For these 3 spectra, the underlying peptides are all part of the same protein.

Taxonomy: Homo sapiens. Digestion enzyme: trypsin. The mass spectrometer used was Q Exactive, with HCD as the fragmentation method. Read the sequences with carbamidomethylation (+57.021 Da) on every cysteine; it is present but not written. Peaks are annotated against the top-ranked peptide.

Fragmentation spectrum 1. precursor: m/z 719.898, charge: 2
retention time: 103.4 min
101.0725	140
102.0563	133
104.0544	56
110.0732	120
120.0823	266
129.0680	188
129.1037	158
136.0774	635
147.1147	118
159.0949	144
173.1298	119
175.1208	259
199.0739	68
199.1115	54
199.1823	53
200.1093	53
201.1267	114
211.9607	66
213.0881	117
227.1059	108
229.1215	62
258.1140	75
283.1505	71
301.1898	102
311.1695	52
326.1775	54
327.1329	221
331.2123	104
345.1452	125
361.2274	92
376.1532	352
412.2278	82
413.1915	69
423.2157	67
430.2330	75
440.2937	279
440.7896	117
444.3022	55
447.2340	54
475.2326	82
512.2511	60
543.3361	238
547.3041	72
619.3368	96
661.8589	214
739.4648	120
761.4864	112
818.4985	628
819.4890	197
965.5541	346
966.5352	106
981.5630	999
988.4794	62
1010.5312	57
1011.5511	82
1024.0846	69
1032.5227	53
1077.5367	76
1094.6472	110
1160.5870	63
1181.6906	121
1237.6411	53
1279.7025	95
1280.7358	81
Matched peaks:
m/z 175.1208: y1 +R
m/z 331.2123: y3 +GV
m/z 444.3022: y4 +L
m/z 818.4985: y8
m/z 981.5630: y9 +Y
m/z 1094.6472: y10 +I
m/z 1181.6906: y11 +S
m/z 129.0680: b2 +GA
m/z 258.1140: b3 +E
m/z 345.1452: b4 +S
m/z 327.1329: b4-H2O
m/z 101.0725: a2
m/z 173.1298: int(SI-CO)
m/z 201.1267: int(SI)
m/z 102.0563: immonium E
m/z 120.0823: immonium F
m/z 136.0774: immonium Y
Possible identities:
1. GAESIYGGFLLGVR (99%)

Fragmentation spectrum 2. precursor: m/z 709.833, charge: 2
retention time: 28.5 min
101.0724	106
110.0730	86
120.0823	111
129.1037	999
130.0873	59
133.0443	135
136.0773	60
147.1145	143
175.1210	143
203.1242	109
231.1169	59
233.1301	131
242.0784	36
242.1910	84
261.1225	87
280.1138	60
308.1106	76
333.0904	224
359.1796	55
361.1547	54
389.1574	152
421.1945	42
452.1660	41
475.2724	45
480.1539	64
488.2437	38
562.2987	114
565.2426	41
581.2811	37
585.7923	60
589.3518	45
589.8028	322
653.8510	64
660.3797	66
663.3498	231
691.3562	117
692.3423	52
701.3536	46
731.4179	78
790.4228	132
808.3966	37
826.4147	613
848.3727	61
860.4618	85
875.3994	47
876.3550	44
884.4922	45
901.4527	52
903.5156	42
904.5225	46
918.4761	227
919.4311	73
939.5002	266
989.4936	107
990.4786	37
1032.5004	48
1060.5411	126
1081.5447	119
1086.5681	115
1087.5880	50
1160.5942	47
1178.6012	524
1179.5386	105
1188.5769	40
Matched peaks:
m/z 175.1210: y1 +R
m/z 475.2724: y4 +SVN
m/z 562.2987: y5 +S
m/z 663.3498: y6 +T
m/z 826.4147: y7 +Y
m/z 939.5002: y8 +I
m/z 1086.5681: y9 +F
m/z 333.0904: b3 +GDC
m/z 808.3966: y7-H2O
m/z 421.1945: int(CFI)
m/z 120.0823: immonium F
m/z 133.0443: immonium C(cam)
m/z 136.0773: immonium Y
Possible identities:
1. GDCFIYTSSVNR (99%)

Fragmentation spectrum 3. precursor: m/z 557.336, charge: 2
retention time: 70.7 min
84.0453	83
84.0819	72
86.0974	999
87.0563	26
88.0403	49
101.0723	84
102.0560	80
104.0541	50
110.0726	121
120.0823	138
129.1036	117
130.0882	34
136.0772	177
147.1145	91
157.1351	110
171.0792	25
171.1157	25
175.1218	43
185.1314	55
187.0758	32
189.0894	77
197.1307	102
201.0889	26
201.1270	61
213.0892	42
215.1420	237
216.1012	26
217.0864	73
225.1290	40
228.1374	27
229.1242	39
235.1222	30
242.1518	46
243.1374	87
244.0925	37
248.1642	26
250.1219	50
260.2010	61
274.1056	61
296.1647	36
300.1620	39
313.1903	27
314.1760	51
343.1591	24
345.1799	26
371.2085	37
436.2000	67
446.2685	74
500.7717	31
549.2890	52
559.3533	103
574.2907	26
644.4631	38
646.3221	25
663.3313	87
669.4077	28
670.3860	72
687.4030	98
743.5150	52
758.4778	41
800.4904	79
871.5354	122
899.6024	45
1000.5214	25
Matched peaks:
m/z 147.1145: y1 +K
m/z 260.2010: y2 +L
m/z 446.2685: y4 +GE
m/z 559.3533: y5 +L
m/z 800.4904: y7 +LQ
m/z 871.5354: y8 +A
m/z 243.1374: b2 +EL
m/z 314.1760: b3 +A
m/z 129.1036: y1-H2O
m/z 130.0882: y1-NH3
m/z 669.4077: y6-H2O
m/z 670.3860: y6-NH3
m/z 225.1290: b2-H2O
m/z 296.1647: b3-H2O
m/z 102.0560: a1
m/z 215.1420: a2
m/z 157.1351: int(LA-CO)
m/z 171.1157: int(LG)
m/z 185.1314: int(LA)
m/z 187.0758: int(GE)
m/z 242.1518: int(LQ)
m/z 300.1620: int(LGE)
m/z 313.1903: int(ALQ)
m/z 84.0453: immonium E-H2O
m/z 84.0819: immonium K-NH3
m/z 86.0974: immonium L/I
m/z 101.0723: immonium Q
Possible identities:
1. ELALQLGELK (99%)

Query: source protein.
Coatomer subunit beta' (COPB2, P35606).

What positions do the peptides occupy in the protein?
GAESIYGGFLLGVR (429-442), GDCFIYTSSVNR (531-542), ELALQLGELK (646-655).

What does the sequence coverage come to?
A total of 36 of 906 residues (4%).